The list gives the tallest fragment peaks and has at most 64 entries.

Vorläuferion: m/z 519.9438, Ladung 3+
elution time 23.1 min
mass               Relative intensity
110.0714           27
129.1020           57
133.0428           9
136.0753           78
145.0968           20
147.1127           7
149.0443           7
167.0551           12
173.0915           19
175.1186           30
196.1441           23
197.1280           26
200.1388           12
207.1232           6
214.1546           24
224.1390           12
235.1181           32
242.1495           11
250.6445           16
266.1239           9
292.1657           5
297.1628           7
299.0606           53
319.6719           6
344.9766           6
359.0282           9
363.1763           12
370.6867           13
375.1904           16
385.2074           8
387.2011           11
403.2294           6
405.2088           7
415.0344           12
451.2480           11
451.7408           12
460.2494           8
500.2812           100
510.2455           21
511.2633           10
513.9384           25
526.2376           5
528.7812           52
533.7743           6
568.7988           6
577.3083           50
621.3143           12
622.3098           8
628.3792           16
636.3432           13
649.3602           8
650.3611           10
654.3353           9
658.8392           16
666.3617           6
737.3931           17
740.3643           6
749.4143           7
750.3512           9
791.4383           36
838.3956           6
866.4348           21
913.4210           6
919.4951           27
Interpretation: QLYPHQYKPVER, probability 0.99
Modifications: none
Chemical formula: C72H108N20O19
Monoisotopic mass: 1556.8100 Da
Share of listed intensity explained: 65%
Bonds covered: 9 of 11
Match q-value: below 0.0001
Protein: Myofilin (100120906, A0A7M7H4W4)
Residues: 101-112
Taxon: Nasonia vitripennis
Order taken from the database: Q1-L2, V10-E11
Peak annotations:
Imm-H 110.07
Imm-Y 136.08
y1 175.12
int(PV) 197.13
int(PH-CO) 207.12
a2 214.15
b2-H2O 224.14
int(PH) 235.12
b2 242.15
y4^2 250.64
int(HQ) 266.12
int(YK) 292.17
int(PHQ) 363.18
b6-H2O^2 375.19
y9^3 385.21
b3-H2O 387.20
y3 403.23
b3 405.21
y7-H2O^2 451.25
y7-NH3^2 451.74
y7^2 460.25
y4 500.28
int(LYPH) 511.26
p-H2O^3 513.94
int(YPHQ) 526.24
y8^2 528.78
y9-NH3^2 568.80
y9^2 577.31
b5-H2O 621.31
y5 628.38
int(PHQYK) 654.34
y10^2 658.84
b6-NH3 750.35
y6 791.44
b7-NH3 913.42
y7 919.50

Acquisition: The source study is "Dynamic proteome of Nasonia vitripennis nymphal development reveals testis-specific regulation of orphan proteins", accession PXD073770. Source organism: Nasonia vitripennis. Digested with trypsin. Analysis was carried out on Q Exactive HF.